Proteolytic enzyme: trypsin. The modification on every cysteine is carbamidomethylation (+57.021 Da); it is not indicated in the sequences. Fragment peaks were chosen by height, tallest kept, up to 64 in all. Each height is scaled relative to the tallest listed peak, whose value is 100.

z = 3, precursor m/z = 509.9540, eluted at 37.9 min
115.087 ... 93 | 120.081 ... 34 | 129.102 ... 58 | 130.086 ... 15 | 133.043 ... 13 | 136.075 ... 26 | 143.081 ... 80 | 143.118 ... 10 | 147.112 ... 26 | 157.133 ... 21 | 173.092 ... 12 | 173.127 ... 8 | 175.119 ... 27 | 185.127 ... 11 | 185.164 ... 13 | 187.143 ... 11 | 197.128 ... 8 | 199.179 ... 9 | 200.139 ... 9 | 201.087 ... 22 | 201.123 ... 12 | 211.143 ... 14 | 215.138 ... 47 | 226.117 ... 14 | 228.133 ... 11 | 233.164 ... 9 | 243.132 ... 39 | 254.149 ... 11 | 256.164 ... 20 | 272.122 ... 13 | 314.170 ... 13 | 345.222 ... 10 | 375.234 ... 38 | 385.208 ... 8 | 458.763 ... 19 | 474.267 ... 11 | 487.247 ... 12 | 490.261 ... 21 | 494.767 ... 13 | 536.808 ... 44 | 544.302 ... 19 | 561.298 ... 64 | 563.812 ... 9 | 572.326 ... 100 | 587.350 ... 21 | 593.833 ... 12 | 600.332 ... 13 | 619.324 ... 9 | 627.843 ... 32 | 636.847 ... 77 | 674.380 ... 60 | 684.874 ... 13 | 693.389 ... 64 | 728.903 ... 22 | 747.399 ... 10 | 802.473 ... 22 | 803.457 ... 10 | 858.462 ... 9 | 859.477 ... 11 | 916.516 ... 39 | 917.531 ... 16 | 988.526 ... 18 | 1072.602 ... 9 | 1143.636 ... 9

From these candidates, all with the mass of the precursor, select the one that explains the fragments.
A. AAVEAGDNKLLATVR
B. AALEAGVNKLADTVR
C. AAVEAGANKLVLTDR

B, sequence AALEAGVNKLADTVR.

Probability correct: 99%
Fragment assignments:
mz,ion
115.09,a2
143.08,b2
157.13,int AL-CO
173.09,int EA-CO
173.13,int TV-CO
175.12,y1
185.13,int AL
201.09,int EA
201.12,int TV
215.14,int LE-CO
228.13,int AGV
243.13,int LE
256.16,b3
314.17,int ALE
375.23,y3
385.21,b4
458.76,y8^2+
490.26,y4
536.81,y10^2+
561.30,y5
563.81,y11-NH3^2+
572.33,y11^2+
619.32,b13-NH3^2+
627.84,b13^2+
636.85,y12^2+
674.38,y6
684.87,y13-NH3^2+
693.39,y13^2+
728.90,y14^2+
802.47,y7
916.52,y8
1072.60,y10
1143.64,y11